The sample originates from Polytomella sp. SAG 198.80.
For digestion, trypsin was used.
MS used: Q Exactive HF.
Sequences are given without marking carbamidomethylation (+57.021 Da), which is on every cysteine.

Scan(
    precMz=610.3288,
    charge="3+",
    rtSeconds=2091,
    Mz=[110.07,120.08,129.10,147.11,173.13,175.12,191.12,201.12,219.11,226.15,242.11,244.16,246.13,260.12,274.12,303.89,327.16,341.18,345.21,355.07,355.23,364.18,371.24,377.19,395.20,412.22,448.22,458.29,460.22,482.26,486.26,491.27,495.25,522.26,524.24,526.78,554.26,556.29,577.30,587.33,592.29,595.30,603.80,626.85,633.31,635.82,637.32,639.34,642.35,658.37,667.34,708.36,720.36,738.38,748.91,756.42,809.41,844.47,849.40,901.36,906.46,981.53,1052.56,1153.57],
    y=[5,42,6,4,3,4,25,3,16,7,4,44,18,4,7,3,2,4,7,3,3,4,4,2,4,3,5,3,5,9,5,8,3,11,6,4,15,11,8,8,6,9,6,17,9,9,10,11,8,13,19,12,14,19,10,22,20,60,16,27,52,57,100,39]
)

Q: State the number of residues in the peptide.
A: 18 residues.

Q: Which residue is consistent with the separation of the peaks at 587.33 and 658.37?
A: The gap equals 71.04 and corresponds to alanine (A), which has a residue mass of 71.04.

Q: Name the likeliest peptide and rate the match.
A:
* FATGTVSIAHSVAELTPK (0.99)

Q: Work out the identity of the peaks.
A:
| m/z | ion |
|---|---|
| 110.07 | imm H |
| 120.08 | imm F |
| 129.10 | y1-H2O |
| 147.11 | y1 |
| 173.13 | int TV-CO |
| 191.12 | a2 |
| 201.12 | int TV |
| 219.11 | b2 |
| 226.15 | y2-H2O |
| 242.11 | int TGT-H2O |
| 244.16 | y2 |
| 260.12 | int TGT |
| 345.21 | y3 |
| 377.19 | b4 |
| 395.20 | int AHSV |
| 458.29 | y4 |
| 460.22 | b5-H2O |
| 482.26 | y9-H2O^2 |
| 491.27 | y9^2 |
| 526.78 | y10^2 |
| 577.30 | b6 |
| 587.33 | y5 |
| 626.85 | y12^2 |
| 658.37 | y6 |
| 844.47 | y8 |
| 981.53 | y9 |
| 1052.56 | y10 |
| 1153.57 | b12-H2O |